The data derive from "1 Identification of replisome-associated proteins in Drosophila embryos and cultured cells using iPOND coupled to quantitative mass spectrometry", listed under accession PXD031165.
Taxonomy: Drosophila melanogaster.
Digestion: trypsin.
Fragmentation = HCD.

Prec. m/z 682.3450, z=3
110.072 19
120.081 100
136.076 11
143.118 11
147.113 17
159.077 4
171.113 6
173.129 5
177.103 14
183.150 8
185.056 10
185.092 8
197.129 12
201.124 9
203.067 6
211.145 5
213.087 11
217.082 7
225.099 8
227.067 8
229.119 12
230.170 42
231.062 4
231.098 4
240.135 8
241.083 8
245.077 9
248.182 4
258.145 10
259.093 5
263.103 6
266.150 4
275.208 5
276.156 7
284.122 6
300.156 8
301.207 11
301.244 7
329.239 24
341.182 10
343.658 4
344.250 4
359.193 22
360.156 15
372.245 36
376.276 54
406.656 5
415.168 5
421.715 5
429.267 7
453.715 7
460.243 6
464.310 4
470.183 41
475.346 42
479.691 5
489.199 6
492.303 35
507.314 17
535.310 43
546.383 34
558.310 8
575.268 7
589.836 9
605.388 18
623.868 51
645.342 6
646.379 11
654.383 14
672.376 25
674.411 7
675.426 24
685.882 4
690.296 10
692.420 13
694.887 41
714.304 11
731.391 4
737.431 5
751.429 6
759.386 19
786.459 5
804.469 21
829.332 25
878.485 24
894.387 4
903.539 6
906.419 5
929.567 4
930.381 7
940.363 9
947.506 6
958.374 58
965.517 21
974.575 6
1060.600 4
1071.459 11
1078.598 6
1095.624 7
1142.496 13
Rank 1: HSMNPFDEIAVEEAVK(tmt) - 0.99
Chemical formula: C87[13C]4H142N21[15N]O29S; Monoisotopic mass: 2044.0138 Da; Source protein: Electron transfer flavoprotein subunit beta (Etfb, Q8MR58); Protein positions: 35-50; Measured neutral mass: 2044.013 Da
Identified fragments: 110.072 (imm H) | 120.081 (imm F) | 225.099 (b2) | 230.170 (cleaved tag) | 284.122 (b5++) | 300.156 (int(AVE)) | 360.156 (int(PFD)) | 376.276 (y1) | 406.656 (b7-NH3++) | 415.168 (b7++) | 470.183 (b4) | 475.346 (y2) | 479.691 (b8++) | 489.199 (int(PFDE)) | 546.383 (y3) | 675.426 (y4) | 714.304 (b6) | 731.391 (y11-NH3++) | 786.459 (y5-H2O) | 804.469 (y5) | 829.332 (b7) | 903.539 (y6) | 930.381 (a8) | 940.363 (b8-H2O) | 958.374 (b8) | 974.575 (y7) | 1071.459 (b9) | 1142.496 (b10)